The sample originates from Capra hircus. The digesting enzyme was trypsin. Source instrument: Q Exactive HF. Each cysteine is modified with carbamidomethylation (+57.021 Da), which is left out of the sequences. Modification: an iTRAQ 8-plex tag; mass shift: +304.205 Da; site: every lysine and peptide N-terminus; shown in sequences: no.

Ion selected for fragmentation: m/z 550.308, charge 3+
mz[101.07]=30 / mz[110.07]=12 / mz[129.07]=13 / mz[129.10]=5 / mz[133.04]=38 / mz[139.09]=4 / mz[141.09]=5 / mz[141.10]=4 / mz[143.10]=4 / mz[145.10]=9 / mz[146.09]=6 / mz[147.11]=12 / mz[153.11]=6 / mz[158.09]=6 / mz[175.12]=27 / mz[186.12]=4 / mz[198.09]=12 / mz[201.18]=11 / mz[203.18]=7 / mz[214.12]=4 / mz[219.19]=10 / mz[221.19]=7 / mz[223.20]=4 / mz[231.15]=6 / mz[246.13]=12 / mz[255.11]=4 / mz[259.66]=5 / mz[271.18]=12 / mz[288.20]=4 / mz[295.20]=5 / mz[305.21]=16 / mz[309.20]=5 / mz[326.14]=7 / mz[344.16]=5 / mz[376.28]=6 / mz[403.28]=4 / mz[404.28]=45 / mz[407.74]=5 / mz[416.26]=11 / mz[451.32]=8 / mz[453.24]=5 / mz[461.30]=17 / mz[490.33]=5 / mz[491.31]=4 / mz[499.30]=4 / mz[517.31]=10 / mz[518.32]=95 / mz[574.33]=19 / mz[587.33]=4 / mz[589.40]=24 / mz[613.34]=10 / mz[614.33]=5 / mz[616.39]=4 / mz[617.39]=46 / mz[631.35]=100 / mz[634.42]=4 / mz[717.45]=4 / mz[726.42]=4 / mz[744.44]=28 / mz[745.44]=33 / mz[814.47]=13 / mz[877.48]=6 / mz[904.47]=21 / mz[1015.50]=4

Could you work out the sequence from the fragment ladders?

Precursor m/z = 550.308, charge = 3+, neutral mass = 1647.902 Da.

Beginning at water plus a proton (19.018), read the y ions from the C-terminus:
y1 175.12: +156.10 = R
y2 288.20: +113.08 = L/I
y ion 416.26: +128.06 = tentatively Q, or A + G, order unknown
y ion 517.31: +101.05 = T
y ion 574.33: +57.02 = G
y ion 631.35: +57.02 = G
y ion 744.44: +113.09 = L/I
y ion 904.47: +160.03 = C(+57.02)
From the last y ion up to MH+: 744.44 = a gap, not read here

For the b series, read from the N-terminus and start from a proton (1.007):
b1 404.28: +403.27 = V with the terminal +304.21
b2 461.30: +57.02 = G
b3 518.32: +57.02 = G
b4 617.39: +99.07 = V
b5 745.44: +128.05 = Q

The steps fix VGGVQCLGGT(128.06 Da)LR, where a mass stands for residues that they leave open. Leu and Ile weigh the same, so both are written L.

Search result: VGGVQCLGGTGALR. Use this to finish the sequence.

128.06: GA, 128.059 by calculation
Peptide mass: 1647.903 Da (calculated).

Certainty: 99%
Identified fragments: 101.07 (immonium Q), 129.07 (GA internal), 133.04 (immonium C(cam)), 158.09 (y1-NH3), 175.12 (y1), 214.12 (GGV internal), 271.18 (y2-NH3), 288.20 (y2), 376.28 (a1), 404.28 (b1), 416.26 (y4), 461.30 (b2), 490.33 (a3), 499.30 (y5-H2O), 517.31 (y5), 518.32 (b3), 574.33 (y6), 589.40 (a4), 613.34 (y7-H2O), 614.33 (y7-NH3), 617.39 (b4), 631.35 (y7), 726.42 (y8-H2O), 744.44 (y8), 745.44 (b5), 904.47 (y9), 1015.50 (y10-NH3)